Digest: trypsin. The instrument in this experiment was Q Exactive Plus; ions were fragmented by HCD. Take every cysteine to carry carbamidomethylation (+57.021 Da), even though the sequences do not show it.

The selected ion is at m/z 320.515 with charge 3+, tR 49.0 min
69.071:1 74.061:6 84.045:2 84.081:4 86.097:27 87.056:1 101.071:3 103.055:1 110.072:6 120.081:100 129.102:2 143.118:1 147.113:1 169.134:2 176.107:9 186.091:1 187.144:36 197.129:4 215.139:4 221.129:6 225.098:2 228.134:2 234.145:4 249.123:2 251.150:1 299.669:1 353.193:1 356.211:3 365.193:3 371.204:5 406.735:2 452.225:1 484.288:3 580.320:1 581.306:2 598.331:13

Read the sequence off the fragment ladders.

The precursor sits at m/z 320.515 with charge 3+, so the neutral mass is 958.523 Da.

y ladder (C-terminus first), start = water + proton (19.018):
y1 147.113: +128.095 = K
y2 234.145: +87.032 = S
y3 371.204: +137.059 = H
y4 484.288: +113.084 = L/I
y5 598.331: +114.043 = N
What remains between the final y ion and the whole peptide (MH+)? 361.20 = a gap that this step does not resolve

The steps fix <361.20>NLHSK, where a mass stands for residues that they leave open. Each L may be isoleucine.

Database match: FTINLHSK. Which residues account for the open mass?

FTI weighs 361.200, for the gap of 361.20.
The whole peptide comes to 958.524 Da, against 958.523 measured.

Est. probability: 99%
Labelled peaks:
74.061 → y1^2
84.081 → imm. K-NH3
86.097 → imm. L/I
87.056 → imm. N
110.072 → imm. H
120.081 → imm. F
129.102 → y1-H2O
147.113 → y1
187.144 → TI-CO internal
197.129 → TI-H2O internal
215.139 → TI internal
221.129 → a2
225.098 → HS internal
228.134 → IN internal
234.145 → y2
249.123 → b2
251.150 → LH internal
299.669 → y5^2
353.193 → y3-H2O
356.211 → y6^2
365.193 → NLH internal
371.204 → y3
406.735 → y7^2
452.225 → NLHS internal
484.288 → y4
580.320 → y5-H2O
581.306 → y5-NH3
598.331 → y5